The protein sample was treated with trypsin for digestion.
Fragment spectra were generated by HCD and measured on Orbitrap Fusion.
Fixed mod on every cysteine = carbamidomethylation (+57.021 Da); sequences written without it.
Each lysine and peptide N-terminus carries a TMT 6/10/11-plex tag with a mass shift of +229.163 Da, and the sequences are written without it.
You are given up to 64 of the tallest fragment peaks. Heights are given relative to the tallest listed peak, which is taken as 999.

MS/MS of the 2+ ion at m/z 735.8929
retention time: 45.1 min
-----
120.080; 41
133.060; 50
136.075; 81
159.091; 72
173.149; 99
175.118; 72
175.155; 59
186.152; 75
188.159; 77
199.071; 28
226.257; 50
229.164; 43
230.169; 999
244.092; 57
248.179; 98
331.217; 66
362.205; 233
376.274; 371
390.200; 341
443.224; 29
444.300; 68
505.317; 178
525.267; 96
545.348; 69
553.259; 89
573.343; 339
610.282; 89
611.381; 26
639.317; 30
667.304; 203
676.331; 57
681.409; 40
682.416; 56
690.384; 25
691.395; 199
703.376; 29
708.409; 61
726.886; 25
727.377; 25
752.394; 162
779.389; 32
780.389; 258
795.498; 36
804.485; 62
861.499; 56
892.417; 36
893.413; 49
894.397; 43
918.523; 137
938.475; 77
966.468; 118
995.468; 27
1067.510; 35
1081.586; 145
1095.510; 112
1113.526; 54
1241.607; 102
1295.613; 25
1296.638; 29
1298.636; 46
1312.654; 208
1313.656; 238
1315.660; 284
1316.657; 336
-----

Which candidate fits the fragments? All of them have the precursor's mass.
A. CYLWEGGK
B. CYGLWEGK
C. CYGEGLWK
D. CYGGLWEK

It's D: CYGGLWEK. Matched b and y ions stand at 6 for A, 8 for B, 8 for C and 14 for D.

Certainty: 0.99
Peak labels: 136.075 (immonium Y), 159.091 (immonium W), 230.169 (whole tag), 362.205 (a1), 376.274 (y1), 390.200 (b1), 505.317 (y2), 525.267 (a2), 553.259 (b2), 610.282 (b3), 667.304 (b4), 691.395 (y3), 726.886 (precursor-H2O++), 727.377 (precursor-NH3++), 752.394 (a5), 780.389 (b5), 804.485 (y4), 861.499 (y5), 918.523 (y6), 938.475 (a6), 966.468 (b6), 1067.510 (a7), 1081.586 (y7), 1095.510 (b7)